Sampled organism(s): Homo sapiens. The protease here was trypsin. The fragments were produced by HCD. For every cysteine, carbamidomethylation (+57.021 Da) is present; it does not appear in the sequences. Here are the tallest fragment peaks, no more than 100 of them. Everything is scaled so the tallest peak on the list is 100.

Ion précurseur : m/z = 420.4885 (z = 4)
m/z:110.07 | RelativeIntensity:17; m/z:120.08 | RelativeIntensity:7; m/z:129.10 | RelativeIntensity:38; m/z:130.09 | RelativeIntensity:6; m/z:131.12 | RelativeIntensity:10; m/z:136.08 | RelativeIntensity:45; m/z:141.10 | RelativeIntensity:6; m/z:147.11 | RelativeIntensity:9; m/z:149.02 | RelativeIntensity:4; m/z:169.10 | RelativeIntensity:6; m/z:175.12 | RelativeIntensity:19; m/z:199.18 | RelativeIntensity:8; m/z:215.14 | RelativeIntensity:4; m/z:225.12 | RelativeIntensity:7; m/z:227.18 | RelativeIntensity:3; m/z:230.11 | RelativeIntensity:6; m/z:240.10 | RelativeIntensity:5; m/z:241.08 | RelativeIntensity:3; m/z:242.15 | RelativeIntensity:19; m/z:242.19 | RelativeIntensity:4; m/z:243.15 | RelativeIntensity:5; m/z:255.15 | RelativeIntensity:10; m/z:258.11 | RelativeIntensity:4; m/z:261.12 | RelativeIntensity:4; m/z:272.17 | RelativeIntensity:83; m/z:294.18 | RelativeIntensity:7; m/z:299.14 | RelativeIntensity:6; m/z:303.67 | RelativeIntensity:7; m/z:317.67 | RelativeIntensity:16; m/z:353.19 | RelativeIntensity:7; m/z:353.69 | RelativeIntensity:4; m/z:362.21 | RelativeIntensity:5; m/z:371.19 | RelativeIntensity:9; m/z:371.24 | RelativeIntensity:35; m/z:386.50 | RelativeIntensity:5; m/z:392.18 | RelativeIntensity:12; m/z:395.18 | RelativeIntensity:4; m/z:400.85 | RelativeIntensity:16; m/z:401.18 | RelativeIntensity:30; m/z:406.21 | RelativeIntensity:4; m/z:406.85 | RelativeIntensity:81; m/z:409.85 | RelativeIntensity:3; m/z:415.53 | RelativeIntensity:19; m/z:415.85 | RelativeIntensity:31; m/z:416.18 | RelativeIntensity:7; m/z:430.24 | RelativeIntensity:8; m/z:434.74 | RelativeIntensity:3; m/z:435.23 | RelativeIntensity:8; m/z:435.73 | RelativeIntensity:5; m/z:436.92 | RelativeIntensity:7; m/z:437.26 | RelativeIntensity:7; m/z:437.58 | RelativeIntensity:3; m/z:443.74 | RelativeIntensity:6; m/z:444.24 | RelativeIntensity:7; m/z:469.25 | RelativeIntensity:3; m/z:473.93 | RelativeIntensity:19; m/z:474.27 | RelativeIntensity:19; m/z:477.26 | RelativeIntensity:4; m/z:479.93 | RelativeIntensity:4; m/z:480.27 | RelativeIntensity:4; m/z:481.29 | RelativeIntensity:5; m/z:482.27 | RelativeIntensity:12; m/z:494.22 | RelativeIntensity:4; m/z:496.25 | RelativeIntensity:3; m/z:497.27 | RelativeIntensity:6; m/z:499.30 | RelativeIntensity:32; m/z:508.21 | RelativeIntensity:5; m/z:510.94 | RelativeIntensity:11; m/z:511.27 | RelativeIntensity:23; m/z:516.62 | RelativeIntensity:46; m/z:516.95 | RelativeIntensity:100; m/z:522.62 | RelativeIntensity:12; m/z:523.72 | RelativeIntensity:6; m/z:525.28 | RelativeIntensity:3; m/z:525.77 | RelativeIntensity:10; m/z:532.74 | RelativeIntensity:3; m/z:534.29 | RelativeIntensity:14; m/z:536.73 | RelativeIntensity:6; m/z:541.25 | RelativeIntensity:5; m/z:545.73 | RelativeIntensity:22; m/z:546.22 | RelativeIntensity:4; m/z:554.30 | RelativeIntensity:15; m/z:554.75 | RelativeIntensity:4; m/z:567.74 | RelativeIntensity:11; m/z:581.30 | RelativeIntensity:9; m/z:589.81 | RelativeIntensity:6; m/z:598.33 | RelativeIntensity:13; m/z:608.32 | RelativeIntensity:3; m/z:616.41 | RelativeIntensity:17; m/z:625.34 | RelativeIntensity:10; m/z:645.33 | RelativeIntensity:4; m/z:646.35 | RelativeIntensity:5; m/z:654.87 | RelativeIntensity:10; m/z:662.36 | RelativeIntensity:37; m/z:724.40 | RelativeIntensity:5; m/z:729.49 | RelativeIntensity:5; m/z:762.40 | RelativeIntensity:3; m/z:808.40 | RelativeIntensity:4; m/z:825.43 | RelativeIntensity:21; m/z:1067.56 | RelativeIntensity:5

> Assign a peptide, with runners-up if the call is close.
LQELKNKYYQVPR
Chance of being right: 0.99

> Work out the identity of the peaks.
  136.08 imm. Y
  175.12 y1
  225.12 b2-NH3
  242.15 b2
  255.15 y2-NH3
  272.17 y2
  353.19 b3-H2O
  371.19 b3
  371.24 y3
  406.21 internal NKY
  436.92 y10^3
  477.26 y7^2
  479.93 y11^3
  480.27 y11^3 13C
  481.29 y4-H2O
  482.27 y4-NH3
  499.30 y4
  522.62 y12^3
  525.77 y8-NH3^2
  534.29 y8^2
  598.33 y9^2
  645.33 y5-NH3
  654.87 y10^2
  662.36 y5
  808.40 y6-NH3
  825.43 y6
  1067.56 y8

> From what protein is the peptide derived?
Guanylate-binding protein 2 (GBP2, P32456), residues 438 to 450.